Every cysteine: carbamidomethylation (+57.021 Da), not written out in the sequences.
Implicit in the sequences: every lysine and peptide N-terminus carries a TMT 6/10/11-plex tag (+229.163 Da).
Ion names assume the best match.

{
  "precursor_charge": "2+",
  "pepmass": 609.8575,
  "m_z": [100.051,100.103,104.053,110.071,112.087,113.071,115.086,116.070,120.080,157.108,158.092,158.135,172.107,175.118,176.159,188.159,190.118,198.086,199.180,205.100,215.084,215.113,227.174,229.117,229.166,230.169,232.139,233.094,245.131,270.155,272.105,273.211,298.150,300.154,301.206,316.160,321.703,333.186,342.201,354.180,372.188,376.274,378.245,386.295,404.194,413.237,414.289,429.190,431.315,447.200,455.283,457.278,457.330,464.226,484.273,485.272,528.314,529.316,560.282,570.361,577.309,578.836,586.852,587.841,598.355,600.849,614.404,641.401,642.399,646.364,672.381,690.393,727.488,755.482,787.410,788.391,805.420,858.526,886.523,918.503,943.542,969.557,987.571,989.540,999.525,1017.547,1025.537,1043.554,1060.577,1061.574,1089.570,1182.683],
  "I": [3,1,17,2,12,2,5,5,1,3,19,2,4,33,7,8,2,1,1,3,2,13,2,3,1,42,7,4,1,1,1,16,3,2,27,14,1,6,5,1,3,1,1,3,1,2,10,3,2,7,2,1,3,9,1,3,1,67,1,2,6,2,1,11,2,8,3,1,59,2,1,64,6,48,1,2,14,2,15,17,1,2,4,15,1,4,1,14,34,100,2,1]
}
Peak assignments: y1 175.118, y2 232.139, y3 333.186, y4 464.226, y5 577.309, y6 690.393, y7 805.420, y8 918.503, b1 301.206, b2 414.289, b3 529.316, b4 642.399, b5 755.482, b6 886.523, b7 987.571, y1-H2O 157.108, y1-NH3 158.092, y2-NH3 215.113, y3-NH3 316.160, y4-NH3 447.200, y5-NH3 560.282, y6-H2O 672.381, y7-H2O 787.410, y7-NH3 788.391, b7-H2O 969.557, a1 273.211, a2 386.295, a4 614.404, a5 727.488, a6 858.526, parent-H2O²⁺ 600.849, internal-LI-CO 199.180, internal-MT-CO 205.100, internal-MT-H2O 215.084, internal-LI 227.174, internal-LD 229.117, internal-MT 233.094, internal-IM 245.131, internal-LDL 342.201, internal-LDLI 455.283, imm(M) 104.053, imm(R-NH3) 112.087, whole tag 230.169
Hits:
#1 ALDLIMTGR - confident
PTMs: only the fixed ones; Chemical formula: C50[13C]4H96N13[15N]O15S; Precursor mass error: -0.0 ppm; Share of listed intensity explained: 68%; Organism: Nematostella vectensis; Measured neutral mass: 1217.700 Da

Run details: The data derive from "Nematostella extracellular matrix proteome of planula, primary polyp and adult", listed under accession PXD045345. Organism: Nematostella vectensis. The digesting enzyme was trypsin. The mass spectrometer was Q Exactive.